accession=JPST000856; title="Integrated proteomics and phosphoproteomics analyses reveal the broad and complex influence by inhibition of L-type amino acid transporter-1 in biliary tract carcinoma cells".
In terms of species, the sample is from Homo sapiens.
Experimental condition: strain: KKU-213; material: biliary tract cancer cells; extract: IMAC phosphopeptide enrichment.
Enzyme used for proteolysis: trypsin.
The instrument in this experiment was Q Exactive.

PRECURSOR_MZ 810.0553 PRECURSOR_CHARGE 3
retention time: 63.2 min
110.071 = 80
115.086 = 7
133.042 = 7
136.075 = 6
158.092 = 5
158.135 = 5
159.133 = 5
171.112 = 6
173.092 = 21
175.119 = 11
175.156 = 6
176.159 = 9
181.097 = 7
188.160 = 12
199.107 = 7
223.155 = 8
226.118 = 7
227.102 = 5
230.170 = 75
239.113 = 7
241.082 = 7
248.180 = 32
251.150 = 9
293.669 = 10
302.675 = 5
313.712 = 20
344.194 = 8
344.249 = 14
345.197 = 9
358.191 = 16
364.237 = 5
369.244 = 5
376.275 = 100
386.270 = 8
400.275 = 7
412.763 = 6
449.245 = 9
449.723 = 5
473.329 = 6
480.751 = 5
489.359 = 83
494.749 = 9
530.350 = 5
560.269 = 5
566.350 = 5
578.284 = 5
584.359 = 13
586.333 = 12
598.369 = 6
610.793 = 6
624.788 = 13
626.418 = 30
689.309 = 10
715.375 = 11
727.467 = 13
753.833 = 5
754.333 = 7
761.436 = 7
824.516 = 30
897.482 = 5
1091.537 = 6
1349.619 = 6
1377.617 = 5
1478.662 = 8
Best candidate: (tmt)-RM(ox)AT(ph)ELS(ph)DAILEGYPK(tmt) [low]; alternatively (tmt)-MMDS(ph)SPVRTTAEAQRPWR [very low]; alternatively (tmt)-RM(ox)AT(ph)ELSDAILEGY(ph)PK(tmt) [very low]
Explained peaks for the leading candidate: 136.075: immonium Y; 230.170: intact tag; 293.669: b3-H2O^2; 302.675: b3^2; 344.194: b4-H3PO4^2; 376.275: y1; 386.270: b1; 473.329: y2; 586.333: b3-H2O